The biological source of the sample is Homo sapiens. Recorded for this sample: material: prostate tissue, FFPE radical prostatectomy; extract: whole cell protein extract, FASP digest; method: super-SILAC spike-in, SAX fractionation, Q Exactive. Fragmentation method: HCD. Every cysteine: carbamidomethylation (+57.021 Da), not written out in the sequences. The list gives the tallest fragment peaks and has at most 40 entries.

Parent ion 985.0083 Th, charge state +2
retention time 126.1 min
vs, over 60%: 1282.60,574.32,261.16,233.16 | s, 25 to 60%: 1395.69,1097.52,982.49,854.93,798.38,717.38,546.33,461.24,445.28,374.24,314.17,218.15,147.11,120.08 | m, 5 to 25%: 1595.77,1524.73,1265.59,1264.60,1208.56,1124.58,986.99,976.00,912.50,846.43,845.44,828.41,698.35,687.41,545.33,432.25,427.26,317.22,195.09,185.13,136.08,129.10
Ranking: {"FIIAEIGQN[Deamidated]HQGDLDVAK": "99%"}
Molecular formula: C87H137N23O29; Theoretical neutral mass: 1967.9953 Da; Precursor error: +3.4 ppm; Backbone bonds with an ion: 14 of 17; Source protein: N-acetylneuraminate-9-phosphate synthase (NANS, Q9NR45); Position in protein: 20-37; Measured neutral mass: 1968.002 Da
Annotated peaks:
- b2, 261.16
- y12, 1282.60
- a2, 233.16
- b5, 574.32
- y10, 1097.52
- y9, 982.49
- b3, 374.24
- y16 2+, 854.93
- y13, 1395.69
- y2, 218.15
- internal-IAE, 314.17
- immonium F, 120.08
- y15 2+, 798.38
- a5, 546.33
- y7, 717.38
- b4, 445.28
- y1, 147.11
- y3, 317.22
- y5, 545.33
- y15, 1595.77
- parent-H2O 2+, 976.00
- y8, 845.44
- y11-NH3, 1208.56
- y13 2+, 698.35
- y14, 1524.73
- y1-H2O, 129.10
- internal-IA, 185.13
- y12-NH3, 1265.59
- b6, 687.41
- y12-H2O, 1264.60
- y8-NH3, 828.41
- b10, 1124.58
- y4, 432.25
- internal-IIAE, 427.26